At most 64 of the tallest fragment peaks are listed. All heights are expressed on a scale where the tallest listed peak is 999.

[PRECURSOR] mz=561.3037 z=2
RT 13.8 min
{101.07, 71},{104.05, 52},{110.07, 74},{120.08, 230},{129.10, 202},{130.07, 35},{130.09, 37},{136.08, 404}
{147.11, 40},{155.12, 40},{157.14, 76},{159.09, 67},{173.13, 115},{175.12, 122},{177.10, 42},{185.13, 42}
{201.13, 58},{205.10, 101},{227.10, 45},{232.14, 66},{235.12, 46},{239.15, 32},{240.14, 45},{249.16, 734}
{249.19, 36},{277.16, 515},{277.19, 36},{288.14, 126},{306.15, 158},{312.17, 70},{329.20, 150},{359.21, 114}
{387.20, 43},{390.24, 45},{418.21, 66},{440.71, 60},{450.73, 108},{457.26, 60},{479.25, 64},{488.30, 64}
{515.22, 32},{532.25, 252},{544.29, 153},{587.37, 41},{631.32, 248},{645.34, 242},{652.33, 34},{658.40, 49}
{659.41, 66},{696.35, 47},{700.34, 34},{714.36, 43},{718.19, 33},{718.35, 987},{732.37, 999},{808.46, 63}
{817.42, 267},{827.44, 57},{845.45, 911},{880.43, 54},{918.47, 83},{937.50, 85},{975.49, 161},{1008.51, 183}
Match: IYISTSQPGR, probability 0.99
PTMs: none; Elemental formula: C49H80N14O16; Explained intensity: 52%; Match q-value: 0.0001; Protein match: Threonylcarbamoyl-AMP synthase (DEACI_0371, A0A8S0WL05); Measured neutral mass: 1120.593 Da
Matched peaks: 101.07 = Q immonium, 136.08 = Y immonium, 173.13 = int(IS-CO), 175.12 = y1, 201.13 = int(IS), 232.14 = y2, 249.16 = a2, 277.16 = b2, 312.17 = y3-NH3, 329.20 = y3, 390.24 = b3, 457.26 = y4, 544.29 = y5, 645.34 = y6, 714.36 = y7-H2O, 732.37 = y7, 827.44 = y8-H2O, 845.45 = y8, 1008.51 = y9
Probable co-eluting peptide: FGTVSVNGEGR, charge 2, m/z 561.78; its peaks: 205.10 = b2, 306.15 = b3, 418.21 = y4, 532.25 = y5, 631.32 = y6, 718.35 = y7, 817.42 = y8, 918.47 = y9, 975.49 = y10

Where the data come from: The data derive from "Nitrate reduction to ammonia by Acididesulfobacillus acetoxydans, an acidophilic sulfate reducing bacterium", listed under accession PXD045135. Organism(s): Acididesulfobacillus acetoxydans. Experimental condition: strain: DSM 29876; material: cells; medium: anoxic basal medium with glycerol and yeast extract; time: mid-exponential phase; treatment: sulfate as electron acceptor (20 mM sulfate). Digestion of the proteins employed trypsin. The instrument in this experiment was Orbitrap Exploris 480; ions were fragmented by HCD.